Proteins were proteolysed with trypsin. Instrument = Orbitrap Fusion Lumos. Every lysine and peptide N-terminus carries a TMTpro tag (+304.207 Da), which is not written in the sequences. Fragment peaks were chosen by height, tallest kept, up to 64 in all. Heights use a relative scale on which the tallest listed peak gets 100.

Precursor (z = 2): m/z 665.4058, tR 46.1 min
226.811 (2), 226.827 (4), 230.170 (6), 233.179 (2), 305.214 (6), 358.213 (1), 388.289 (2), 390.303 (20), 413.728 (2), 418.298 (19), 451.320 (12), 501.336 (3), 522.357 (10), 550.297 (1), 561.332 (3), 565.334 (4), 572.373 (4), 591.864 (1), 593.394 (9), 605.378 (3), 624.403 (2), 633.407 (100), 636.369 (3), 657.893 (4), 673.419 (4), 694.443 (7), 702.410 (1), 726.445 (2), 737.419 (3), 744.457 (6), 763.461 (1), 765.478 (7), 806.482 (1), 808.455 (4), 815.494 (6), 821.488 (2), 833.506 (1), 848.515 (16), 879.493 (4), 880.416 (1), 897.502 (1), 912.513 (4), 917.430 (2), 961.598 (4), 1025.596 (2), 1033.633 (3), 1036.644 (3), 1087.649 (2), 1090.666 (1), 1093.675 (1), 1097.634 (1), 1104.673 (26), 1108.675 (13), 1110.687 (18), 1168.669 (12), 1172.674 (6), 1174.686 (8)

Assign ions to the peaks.
451.32,y1
522.36,y2
593.39,y3
694.44,y4
765.48,y5
912.51,y6
418.30,b1
565.33,b2
636.37,b3
737.42,b4
808.46,b5
879.49,b6
848.52,y6-CH4SO
501.34,b2-CH4SO
572.37,b3-CH4SO
673.42,b4-CH4SO
744.46,b5-CH4SO
815.49,b6-CH4SO
390.30,a1
633.41,precursor-CH4SO 2+
305.21,whole tag

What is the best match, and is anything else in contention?
#1 IM(+15.99)ATAAK | confident

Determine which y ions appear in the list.
y1, y2, y3, y4, y5 and y6.

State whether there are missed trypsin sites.
No site was missed.